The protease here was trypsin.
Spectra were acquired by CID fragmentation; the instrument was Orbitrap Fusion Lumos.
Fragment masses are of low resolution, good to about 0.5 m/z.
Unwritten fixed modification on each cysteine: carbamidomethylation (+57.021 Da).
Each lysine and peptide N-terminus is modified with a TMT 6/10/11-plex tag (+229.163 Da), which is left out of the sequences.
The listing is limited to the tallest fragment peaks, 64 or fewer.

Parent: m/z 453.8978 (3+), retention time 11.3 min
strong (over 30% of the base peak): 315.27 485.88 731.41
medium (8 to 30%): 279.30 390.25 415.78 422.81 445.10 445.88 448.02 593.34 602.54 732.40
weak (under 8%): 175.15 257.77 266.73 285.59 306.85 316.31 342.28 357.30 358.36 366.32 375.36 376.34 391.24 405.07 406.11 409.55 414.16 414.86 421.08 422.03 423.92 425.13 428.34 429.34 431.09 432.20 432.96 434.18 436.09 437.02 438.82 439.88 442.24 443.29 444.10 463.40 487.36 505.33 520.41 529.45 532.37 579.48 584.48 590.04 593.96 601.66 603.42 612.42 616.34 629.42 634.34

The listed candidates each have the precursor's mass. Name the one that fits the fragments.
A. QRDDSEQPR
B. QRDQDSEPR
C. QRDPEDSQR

C. The matched b and y ions number 12 for A, 11 for B and 15 for C.

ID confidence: firm
What each peak is:
m/z 175.15: y1
m/z 315.27: b3^2+
m/z 366.32: y6^2+
m/z 390.25: y3
m/z 391.24: y3 13C
m/z 428.34: b5^2+
m/z 448.02: precursor-H2O^3+
m/z 485.88: b6^2+
m/z 505.33: y4
m/z 529.45: b7^2+
m/z 593.34: b8^2+
m/z 612.42: b3-NH3
m/z 731.41: y6
m/z 732.40: y6 13C